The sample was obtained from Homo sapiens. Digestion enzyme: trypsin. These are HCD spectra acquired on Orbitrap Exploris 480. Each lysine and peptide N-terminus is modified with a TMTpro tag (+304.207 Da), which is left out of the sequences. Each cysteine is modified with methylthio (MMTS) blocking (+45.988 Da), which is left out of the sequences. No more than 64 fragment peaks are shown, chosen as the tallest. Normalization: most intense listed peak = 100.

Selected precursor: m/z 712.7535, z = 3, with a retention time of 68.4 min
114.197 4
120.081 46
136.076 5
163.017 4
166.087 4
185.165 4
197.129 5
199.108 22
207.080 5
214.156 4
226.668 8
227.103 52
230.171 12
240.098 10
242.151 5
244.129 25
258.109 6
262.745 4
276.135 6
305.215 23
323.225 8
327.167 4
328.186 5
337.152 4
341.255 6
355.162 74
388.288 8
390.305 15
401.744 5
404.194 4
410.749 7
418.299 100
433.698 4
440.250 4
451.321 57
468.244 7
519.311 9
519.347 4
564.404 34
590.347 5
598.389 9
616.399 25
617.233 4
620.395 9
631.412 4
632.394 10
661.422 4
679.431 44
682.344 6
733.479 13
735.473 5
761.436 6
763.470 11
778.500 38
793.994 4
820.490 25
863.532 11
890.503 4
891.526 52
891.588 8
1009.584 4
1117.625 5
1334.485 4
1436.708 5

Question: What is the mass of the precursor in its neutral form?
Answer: 2135.239 Da, which is the difference m/z − 1.00728 multiplied by 3.

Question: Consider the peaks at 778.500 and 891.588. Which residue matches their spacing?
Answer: Spacing 113.088 -> leucine or isoleucine (L/I), residue mass 113.084.

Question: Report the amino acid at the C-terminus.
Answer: Lysine, symbol K.

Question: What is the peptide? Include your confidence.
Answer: LPTFGAPEQLVDLK [99%]

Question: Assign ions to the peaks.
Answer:
m/z 418.299: b1
m/z 355.162: internal PEQ
m/z 451.321: y1
m/z 891.526: b6
m/z 227.103: internal PE
m/z 120.081: immonium F
m/z 679.431: y3
m/z 778.500: y4
m/z 564.404: y2
m/z 820.490: b5
m/z 616.399: b3
m/z 305.215: intact tag
m/z 199.108: internal PT
m/z 390.305: a1
m/z 763.470: b4
m/z 863.532: a6
m/z 240.098: internal EQ-H2O
m/z 598.389: b3-H2O
m/z 891.588: y5
m/z 468.244: internal PEQL
m/z 276.135: internal FGA
m/z 258.109: internal EQ
m/z 682.344: internal PEQLVD
m/z 735.473: a4
m/z 242.151: internal QL
m/z 328.186: internal LVD
m/z 1117.625: b8
m/z 337.152: internal PEQ-H2O
m/z 661.422: y3-H2O
m/z 214.156: internal QL-CO

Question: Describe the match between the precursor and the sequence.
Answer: That is an error of -4.7 ppm, since the calculated m/z is 712.7569.